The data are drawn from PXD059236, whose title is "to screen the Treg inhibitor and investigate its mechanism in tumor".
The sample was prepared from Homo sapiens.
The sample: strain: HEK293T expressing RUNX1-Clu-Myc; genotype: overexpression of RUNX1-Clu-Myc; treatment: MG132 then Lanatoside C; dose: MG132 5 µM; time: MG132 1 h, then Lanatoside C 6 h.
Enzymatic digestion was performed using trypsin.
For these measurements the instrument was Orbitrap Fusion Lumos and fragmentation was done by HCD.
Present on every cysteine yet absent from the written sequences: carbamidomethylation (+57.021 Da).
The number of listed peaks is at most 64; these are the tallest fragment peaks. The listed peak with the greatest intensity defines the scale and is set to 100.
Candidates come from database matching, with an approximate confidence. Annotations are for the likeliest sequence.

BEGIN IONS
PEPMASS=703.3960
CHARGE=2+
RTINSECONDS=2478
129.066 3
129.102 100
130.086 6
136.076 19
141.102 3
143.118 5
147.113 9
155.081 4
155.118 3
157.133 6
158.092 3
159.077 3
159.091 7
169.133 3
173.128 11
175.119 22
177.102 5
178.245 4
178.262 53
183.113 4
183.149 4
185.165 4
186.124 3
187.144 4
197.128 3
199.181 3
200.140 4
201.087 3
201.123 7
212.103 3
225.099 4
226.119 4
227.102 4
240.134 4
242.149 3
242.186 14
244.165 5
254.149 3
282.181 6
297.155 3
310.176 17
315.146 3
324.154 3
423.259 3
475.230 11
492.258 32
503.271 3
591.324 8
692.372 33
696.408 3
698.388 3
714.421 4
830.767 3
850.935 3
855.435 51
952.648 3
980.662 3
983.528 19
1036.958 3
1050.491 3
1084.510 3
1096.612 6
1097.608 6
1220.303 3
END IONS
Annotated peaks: 175.119 is y1 +R; 492.258 is y4 +PGY; 591.324 is y5 +V; 692.372 is y6 +T; 855.435 is y7 +Y; 983.528 is y8 +K; 1096.612 is y9 +L; 310.176 is b3 +[Gln->pyro-Glu]-QVV; 423.259 is b4 +L; 714.421 is b6 +KY; 158.092 is y1-NH3; 475.230 is y4-NH3; 696.408 is b6-H2O; 183.113 is a2; 282.181 is a3; 155.081 is internal-PG; 169.133 is internal-VP-CO; 173.128 is internal-TV-CO; 197.128 is internal-VP; 201.123 is internal-TV; 242.186 is internal-LK; 254.149 is internal-VPG; 136.076 is immonium Y; 1097.608 is y9 isotope
Ranking:
- [Gln->pyro-Glu]-QVVLKYTVPGYR (99%)
PTMs: cyclisation to pyroglutamate on the N-terminus; Chemical formula: C67H104N16O17; Calculated mass: 1404.7765 Da; Intensity explained: 50%; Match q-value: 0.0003; Taxon: Homo sapiens; Measured neutral mass: 1404.777 Da; Residues whose order the peaks leave open: Q1-V3, P9-Y11